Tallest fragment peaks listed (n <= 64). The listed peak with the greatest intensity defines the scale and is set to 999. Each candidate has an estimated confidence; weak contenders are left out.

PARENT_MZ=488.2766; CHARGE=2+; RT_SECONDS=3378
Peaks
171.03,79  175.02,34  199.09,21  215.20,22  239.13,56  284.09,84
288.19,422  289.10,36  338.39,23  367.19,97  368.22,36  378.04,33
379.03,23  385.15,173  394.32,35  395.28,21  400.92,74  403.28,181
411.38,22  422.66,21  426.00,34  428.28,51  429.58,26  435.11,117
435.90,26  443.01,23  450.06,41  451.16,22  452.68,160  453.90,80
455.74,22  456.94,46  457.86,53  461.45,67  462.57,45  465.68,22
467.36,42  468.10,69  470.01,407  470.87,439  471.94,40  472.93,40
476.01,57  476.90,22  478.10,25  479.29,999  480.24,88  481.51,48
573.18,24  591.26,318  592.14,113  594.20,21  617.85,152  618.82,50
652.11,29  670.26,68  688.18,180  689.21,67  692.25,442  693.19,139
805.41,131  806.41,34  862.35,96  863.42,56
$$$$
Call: IGLTTSDLR
Confidence: high
Modified residues: none
Elemental formula: C41H74N12O15
Mass error: -1.0 ppm
Cleavages seen: 6 of 8
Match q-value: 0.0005
Observed mass: 974.539 Da
Stretches of unproven order: T5-D7
Peak labels: {"b2": 171.03, "y1": 175.02, "b3": 284.09, "y2": 288.19, "b4-H2O": 367.19, "b4": 385.15, "y3 or y7^2": 403.28, "precursor-H2O^2": 479.29, "y5": 591.26, "y5 M+1": 592.14, "b7-H2O": 670.26, "b7": 688.18, "b7 M+1": 689.21, "y6": 692.25, "y6 M+1": 693.19, "y7": 805.41, "y7 M+1": 806.41, "y8": 862.35, "y8 M+1": 863.42}

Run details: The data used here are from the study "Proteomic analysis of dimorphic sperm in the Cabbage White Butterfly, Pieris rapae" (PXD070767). Taxon: Pieris rapae rapae. Protein digestion was performed with trypsin. Recorded with CID fragmentation (instrument: Orbitrap Fusion Lumos). Fragment m/z values are accurate only to about 0.5.